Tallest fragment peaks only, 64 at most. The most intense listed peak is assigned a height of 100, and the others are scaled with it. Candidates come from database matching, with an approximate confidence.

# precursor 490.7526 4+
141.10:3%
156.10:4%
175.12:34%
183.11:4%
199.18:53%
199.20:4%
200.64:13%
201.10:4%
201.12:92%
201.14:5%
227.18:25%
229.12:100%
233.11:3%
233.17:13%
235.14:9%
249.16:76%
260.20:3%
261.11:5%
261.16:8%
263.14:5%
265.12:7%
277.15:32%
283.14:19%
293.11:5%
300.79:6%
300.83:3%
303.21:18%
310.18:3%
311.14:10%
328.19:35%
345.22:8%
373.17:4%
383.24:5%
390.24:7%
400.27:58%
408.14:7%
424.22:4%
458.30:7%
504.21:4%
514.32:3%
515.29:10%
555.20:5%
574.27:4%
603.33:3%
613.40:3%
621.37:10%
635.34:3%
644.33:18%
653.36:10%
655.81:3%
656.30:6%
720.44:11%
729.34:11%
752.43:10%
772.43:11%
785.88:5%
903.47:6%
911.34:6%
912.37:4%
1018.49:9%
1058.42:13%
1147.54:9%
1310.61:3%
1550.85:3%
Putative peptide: ILYLFYEDMKEDPKR
Estimated confidence: 99%
Modified residues: none; Calculated monoisotopic mass: 1958.9812 Da; Matched intensity: 37%
Fragment annotation:
y_3	400.27
a_2	199.18
y_1	175.12
b_2	227.18
y_5	644.33
y_2	303.21
y_3^2+	200.64
y_6	772.43
y_11^2+	729.34
y_4	515.29
y_8	1018.49
y_9	1147.54
b_3	390.24
internal-YED	408.14
y_7	903.47
y_12^2+	785.88
internal-FYED	555.20
y_3-NH3	383.24
y_9^2+	574.27
internal-EDMK	504.21
internal-YLF	424.22
internal-KED	373.17
y_10^2+	655.81
y_10	1310.61

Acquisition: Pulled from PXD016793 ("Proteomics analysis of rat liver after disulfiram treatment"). The biological source of the sample is Rattus norvegicus. Recorded for this sample: strain: Sprague-Dawley; material: liver; treatment: none (standard diet alone); dose: 0 mg/kg body weight; medium: standard diet; time: 12 weeks. Digestion enzyme: trypsin. The measurements used Q Exactive as the mass spectrometer and HCD for fragmentation.